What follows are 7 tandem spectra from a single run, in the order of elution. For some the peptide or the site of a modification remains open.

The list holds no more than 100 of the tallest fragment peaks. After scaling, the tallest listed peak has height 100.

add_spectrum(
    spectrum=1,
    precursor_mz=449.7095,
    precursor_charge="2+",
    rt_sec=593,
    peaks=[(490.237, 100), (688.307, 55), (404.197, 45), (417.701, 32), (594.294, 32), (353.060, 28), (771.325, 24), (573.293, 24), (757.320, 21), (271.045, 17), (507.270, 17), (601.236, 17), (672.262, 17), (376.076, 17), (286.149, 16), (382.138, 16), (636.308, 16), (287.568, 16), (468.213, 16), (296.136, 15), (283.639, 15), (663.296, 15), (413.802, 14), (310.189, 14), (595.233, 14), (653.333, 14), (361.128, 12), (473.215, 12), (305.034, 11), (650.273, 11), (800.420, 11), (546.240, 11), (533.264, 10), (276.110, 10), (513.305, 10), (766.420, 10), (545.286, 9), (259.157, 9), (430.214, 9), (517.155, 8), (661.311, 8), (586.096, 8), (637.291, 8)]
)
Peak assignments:
| m/z | ion |
|---|---|
| 473.215 | b4-17 |
| 490.237 | b4 |
| 595.233 | y5 |
| 688.307 | b6-64 |
Leading candidate: FRDAM(+15.99)DK
Conf.: 0.85
Not ruled out: -
Elemental formula: C37H59N11O13S
Calculated mass: 897.4015 Da
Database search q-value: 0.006
Source protein: Carbamoyl phosphate synthase large chain (carB, Q9A4D6)
Species: Caulobacter vibrioides

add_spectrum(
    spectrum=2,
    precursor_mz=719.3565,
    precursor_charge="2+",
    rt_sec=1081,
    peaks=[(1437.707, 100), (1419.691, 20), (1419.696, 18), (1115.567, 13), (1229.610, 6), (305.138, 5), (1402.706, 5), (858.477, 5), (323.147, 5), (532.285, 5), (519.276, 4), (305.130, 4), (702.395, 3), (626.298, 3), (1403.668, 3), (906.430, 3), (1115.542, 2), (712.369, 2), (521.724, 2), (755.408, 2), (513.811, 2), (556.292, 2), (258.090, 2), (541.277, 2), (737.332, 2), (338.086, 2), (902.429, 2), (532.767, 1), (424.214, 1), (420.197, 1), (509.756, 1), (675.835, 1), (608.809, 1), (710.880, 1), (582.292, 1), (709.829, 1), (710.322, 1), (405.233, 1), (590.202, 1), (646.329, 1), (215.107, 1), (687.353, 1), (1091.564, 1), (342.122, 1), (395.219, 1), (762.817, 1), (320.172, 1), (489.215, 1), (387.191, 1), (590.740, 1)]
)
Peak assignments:
| m/z | ion |
|---|---|
| 305.138 | b3-18 |
| 323.147 | b3 |
| 420.197 | b4 |
| 509.756 | y10^2+ |
| 532.285 | y5 |
| 702.395 | y7 |
| 858.477 | y9 |
| 906.430 | b9 |
| 1115.567 | y11 |
| 1229.610 | y12 |
| 1437.707 | parent |
Leading candidate: HANPC(+57.02)GVAVGATQR
Conf.: 0.90
Not ruled out: -
Elemental formula: C58H96N22O19S
Calculated mass: 1436.6943 Da
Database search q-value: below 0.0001
Source protein: Bifunctional purine biosynthesis protein PurH (purH, Q9ABY4)
Species: Caulobacter vibrioides

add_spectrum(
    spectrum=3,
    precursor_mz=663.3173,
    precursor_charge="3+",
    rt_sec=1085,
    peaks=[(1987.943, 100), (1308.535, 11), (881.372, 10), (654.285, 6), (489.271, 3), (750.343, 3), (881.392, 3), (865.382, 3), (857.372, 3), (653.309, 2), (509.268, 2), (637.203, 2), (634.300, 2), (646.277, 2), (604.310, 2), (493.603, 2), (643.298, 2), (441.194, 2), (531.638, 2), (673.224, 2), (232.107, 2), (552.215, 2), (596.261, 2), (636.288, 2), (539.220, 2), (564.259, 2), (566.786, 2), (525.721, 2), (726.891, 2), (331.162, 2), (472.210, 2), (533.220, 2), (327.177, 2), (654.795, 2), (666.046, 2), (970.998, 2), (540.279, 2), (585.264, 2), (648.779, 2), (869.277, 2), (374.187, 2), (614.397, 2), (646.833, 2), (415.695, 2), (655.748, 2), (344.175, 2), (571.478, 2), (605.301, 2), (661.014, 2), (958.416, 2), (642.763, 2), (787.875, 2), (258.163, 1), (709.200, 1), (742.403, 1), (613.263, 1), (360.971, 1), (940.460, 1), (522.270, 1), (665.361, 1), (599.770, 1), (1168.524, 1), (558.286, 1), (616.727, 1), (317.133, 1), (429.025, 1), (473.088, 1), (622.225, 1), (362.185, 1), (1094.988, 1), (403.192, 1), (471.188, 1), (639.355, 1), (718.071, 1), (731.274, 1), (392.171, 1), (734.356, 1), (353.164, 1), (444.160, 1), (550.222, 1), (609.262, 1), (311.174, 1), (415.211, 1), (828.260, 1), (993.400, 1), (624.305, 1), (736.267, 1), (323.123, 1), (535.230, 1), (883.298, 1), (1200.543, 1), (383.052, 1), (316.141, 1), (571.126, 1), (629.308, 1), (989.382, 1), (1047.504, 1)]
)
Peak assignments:
| m/z | ion |
|---|---|
| 489.271 | y5 |
| 604.310 | y6 |
| 653.309 | b7-18 |
| 654.285 | b7-17 |
| 750.343 | b14^2+ |
| 787.875 | y15^2+ |
| 857.372 | b9 |
| 1987.943 | parent |
Leading candidate: ARGEEAGGEIEREDVASGR
Conf.: 0.60
Not ruled out: -

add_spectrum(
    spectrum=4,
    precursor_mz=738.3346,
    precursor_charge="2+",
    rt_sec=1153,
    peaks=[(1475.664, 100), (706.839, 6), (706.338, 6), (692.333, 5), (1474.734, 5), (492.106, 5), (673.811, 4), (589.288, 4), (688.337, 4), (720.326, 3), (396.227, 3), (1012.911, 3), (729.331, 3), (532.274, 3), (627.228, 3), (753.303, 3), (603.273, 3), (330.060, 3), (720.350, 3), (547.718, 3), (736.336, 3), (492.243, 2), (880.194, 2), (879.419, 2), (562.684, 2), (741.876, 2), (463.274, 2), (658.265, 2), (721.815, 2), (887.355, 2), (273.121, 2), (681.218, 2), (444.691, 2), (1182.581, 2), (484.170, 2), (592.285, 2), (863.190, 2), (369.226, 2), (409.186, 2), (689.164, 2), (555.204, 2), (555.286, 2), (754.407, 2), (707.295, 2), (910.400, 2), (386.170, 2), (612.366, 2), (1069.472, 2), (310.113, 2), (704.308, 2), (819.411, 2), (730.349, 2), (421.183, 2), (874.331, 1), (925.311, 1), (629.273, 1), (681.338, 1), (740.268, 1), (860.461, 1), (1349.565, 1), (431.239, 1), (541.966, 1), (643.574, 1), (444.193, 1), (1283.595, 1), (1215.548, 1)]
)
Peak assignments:
| m/z | ion |
|---|---|
| 310.113 | b3 |
| 409.186 | b4 |
| 444.193 | b8^2+ |
| 532.274 | y6 |
| 589.288 | y7 |
| 692.333 | b7-64 |
| 706.338 | parent-64^2+ |
| 706.839 | parent-64^2+ 13C |
| 720.326 | y8 |
| 729.331 | parent-18^2+ |
| 819.411 | y9 |
| 1475.664 | parent |
Leading candidate: HGDVTM(+15.99)VMGPSGSGK
Conf.: 0.80
Not ruled out: HGDVTMVM(+15.99)GPSGSGK - 0.10
Too few site-determining ions to place the modification firmly.
Source protein: ABC transporter ATP-binding protein (CCNA_02173, A0A0H3C9Q6)
Species: Caulobacter vibrioides

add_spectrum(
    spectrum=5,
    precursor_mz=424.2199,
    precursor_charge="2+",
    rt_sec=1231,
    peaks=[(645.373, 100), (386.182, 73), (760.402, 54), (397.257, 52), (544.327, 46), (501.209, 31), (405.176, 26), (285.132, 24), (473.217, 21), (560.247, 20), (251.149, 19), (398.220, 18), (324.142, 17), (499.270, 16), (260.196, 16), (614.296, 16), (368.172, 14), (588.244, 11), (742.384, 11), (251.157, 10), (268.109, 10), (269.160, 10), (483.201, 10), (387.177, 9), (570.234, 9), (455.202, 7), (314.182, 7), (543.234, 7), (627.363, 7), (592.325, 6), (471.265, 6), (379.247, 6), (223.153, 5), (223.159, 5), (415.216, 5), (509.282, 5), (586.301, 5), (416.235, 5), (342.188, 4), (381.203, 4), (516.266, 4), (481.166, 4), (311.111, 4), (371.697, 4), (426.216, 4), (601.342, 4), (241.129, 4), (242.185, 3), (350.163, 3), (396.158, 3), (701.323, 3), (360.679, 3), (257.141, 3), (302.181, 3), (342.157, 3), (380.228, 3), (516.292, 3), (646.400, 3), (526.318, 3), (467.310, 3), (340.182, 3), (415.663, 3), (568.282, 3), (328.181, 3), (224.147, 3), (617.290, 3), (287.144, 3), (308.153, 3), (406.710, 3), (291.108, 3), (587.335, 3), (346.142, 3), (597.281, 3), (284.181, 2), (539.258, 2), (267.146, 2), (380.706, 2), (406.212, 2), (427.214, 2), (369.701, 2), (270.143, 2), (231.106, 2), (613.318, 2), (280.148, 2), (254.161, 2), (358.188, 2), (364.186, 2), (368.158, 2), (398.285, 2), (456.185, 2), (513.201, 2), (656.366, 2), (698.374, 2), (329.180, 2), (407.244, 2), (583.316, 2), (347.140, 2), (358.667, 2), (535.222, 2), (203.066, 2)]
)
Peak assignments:
| m/z | ion |
|---|---|
| 203.066 | b2 |
| 242.185 | y2-18 |
| 260.196 | y2 |
| 314.182 | y5-18^2+ |
| 342.157 | b6-18^2+ |
| 368.172 | internal TFH-18 |
| 371.697 | y6-18^2+ |
| 379.247 | y3-18 |
| 380.228 | y3-17 |
| 380.706 | y6^2+ |
| 386.182 | internal TFH |
| 397.257 | y3 |
| 398.220 | internal FHL |
| 415.216 | parent-18^2+ |
| 499.270 | internal TFHL |
| 501.209 | internal DTFH |
| 526.318 | y4-18 |
| 544.327 | y4 |
| 560.247 | a5 |
| 570.234 | b5-18 |
| 588.244 | b5 |
| 627.363 | y5-18 |
| 645.373 | y5 |
| 701.323 | b6 |
| 742.384 | y6-18 |
| 760.402 | y6 |
Leading candidate: SDTFHLK
Conf.: 0.99
Not ruled out: -
Elemental formula: C38H58N10O12
Calculated mass: 846.4236 Da
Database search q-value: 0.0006
Source protein: N-acetyl-glucosamine/N-acetyl-chitin oligosaccharide outer membrane transporter nagA (nagA, A0A0H3C6W8)
Species: Caulobacter vibrioides

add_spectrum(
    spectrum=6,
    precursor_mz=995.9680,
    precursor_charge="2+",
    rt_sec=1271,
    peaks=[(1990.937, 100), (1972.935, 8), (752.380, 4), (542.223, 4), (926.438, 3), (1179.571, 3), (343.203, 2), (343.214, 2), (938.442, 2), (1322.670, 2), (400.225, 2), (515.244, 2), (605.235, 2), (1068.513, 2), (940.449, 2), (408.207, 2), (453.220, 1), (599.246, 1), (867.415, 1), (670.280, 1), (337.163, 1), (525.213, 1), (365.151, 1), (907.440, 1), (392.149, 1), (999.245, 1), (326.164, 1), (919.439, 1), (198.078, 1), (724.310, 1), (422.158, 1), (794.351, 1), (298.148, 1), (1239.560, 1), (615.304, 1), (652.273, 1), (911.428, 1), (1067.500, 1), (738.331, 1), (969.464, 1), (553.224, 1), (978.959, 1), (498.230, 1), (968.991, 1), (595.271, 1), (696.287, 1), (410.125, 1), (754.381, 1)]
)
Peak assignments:
| m/z | ion |
|---|---|
| 343.214 | y3 |
| 400.225 | y4 |
| 542.223 | b6 |
| 599.246 | b7 |
| 652.273 | b8-18 |
| 670.280 | b8 |
| 752.380 | y7 |
| 794.351 | b10-18 |
| 867.415 | y8 |
| 907.440 | b11-18 |
| 938.442 | y9 |
| 1179.571 | y11 |
| 1239.560 | b14 |
| 1990.937 | parent |
Leading candidate: GPNGTDGAAALQADSQHGPAR
Conf.: 0.90
Not ruled out: -
Elemental formula: C80H127N29O31
Calculated mass: 1989.9253 Da
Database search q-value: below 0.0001
Source protein: Translocation and assembly module TamB C-terminal domain-containing protein (CCNA_01676, A0A0H3C8I6)
Species: Caulobacter vibrioides

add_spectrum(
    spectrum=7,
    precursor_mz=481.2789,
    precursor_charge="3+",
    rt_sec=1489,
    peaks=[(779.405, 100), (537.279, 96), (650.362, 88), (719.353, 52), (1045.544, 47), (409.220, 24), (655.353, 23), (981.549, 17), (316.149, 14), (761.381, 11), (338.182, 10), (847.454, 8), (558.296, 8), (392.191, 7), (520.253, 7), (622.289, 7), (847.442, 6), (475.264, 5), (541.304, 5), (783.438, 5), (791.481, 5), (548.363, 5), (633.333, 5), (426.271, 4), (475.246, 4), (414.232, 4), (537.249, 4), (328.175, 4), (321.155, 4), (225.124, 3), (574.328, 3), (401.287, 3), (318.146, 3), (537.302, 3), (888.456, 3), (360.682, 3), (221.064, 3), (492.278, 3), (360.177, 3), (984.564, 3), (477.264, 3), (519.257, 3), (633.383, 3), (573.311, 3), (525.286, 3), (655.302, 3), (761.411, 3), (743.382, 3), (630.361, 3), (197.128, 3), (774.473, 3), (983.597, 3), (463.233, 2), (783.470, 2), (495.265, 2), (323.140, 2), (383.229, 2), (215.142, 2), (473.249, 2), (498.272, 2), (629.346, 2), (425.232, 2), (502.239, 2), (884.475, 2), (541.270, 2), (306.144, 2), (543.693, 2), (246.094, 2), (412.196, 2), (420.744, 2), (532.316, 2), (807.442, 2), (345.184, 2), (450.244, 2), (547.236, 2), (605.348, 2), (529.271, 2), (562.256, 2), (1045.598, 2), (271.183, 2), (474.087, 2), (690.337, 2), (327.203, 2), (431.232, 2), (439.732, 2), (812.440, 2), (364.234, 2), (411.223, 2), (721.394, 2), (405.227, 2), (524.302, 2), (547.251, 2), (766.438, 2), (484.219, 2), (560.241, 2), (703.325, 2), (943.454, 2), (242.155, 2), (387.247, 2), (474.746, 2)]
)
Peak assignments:
| m/z | ion |
|---|---|
| 360.177 | y6^2+ |
| 474.746 | y8^2+ |
| 475.264 | y4 |
| 558.296 | y5-64 |
| 622.289 | y5 |
| 629.346 | y11^2+ |
| 655.353 | y6-64 |
| 719.353 | y6 |
| 783.438 | y7-64 |
| 847.442 | y7 |
| 981.549 | y9-64 |
| 1045.544 | y9 |
Leading candidate: IAIVPTKPM(+15.99)ATQR
Conf.: 0.99
Not ruled out: -
Elemental formula: C63H112N18O18S
Calculated mass: 1440.8123 Da
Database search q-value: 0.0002
Source protein: NADP-dependent malic enzyme (CCNA_03663, A0A0H3CFK2)
Species: Caulobacter vibrioides

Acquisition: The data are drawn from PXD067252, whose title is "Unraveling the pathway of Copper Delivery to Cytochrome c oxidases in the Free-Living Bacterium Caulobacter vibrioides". Species: Caulobacter vibrioides NA1000. Conditions of this sample: strain: NA1000; material: whole cells. The proteins had been digested by trypsin. Run on timsTOF Pro.